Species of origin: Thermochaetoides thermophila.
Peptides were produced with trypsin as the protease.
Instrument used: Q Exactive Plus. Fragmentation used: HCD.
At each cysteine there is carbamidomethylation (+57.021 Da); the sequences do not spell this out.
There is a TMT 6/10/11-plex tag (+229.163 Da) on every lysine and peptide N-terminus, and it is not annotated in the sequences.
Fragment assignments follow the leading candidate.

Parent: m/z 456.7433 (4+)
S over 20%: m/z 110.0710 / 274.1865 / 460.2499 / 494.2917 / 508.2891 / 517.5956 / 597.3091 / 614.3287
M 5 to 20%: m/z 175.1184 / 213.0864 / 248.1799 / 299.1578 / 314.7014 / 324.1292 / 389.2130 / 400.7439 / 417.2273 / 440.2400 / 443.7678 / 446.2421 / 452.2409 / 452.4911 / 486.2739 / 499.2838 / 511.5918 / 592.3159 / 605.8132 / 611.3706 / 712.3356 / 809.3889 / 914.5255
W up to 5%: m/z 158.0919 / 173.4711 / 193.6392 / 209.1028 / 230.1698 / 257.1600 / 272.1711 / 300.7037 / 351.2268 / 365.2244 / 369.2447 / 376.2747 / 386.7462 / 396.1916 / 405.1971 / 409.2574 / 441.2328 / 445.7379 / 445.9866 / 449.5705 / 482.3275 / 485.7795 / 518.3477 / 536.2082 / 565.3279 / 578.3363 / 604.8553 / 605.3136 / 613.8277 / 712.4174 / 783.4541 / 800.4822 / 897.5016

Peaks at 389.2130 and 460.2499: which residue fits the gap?
They sit 71.0369 apart, and that matches alanine (A) (residue mass 71.0371).

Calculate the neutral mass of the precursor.
1822.944 Da, obtained as 4 × (m/z − 1.00728).

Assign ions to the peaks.
175.1184 [y_1 +R], 274.1865 [y_2 +V], 389.2130 [y_3 +D], 460.2499 [y_4 +A], 597.3091 [y_5 +H], 299.1578 [y_5++], 712.3356 [y_6 +D], 809.3889 [y_7 +P], 405.1971 [y_7++], 193.6392 [b_1++ +R], 314.7014 [b_3++ +LE], 365.2244 [b_4++ +T], 800.4822 [b_5 +A], 400.7439 [b_5++], 914.5255 [b_6 +N], 508.2891 [b_7++ +T], 614.3287 [b_9++ +PD], 517.5956 [b_12+++ +HAD], 158.0919 [y_1-NH3], 257.1600 [y_2-NH3], 396.1916 [y_7-H2O++], 482.3275 [b_2-NH3], 611.3706 [b_3-NH3], 712.4174 [b_4-NH3], 783.4541 [b_5-NH3], 897.5016 [b_6-NH3], 499.2838 [b_7-H2O++], 605.8132 [b_9-NH3++], 452.2409 [prec-H2O++++], 452.4911 [prec-NH3++++], 209.1028 [internal HA], 213.0864 [internal PD], 324.1292 [internal DHA], 536.2082 [internal PDHAD], 110.0710 [Imm-H], 230.1698 [intact tag]

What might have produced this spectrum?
{"RLETANTPDHADVR": 0.99}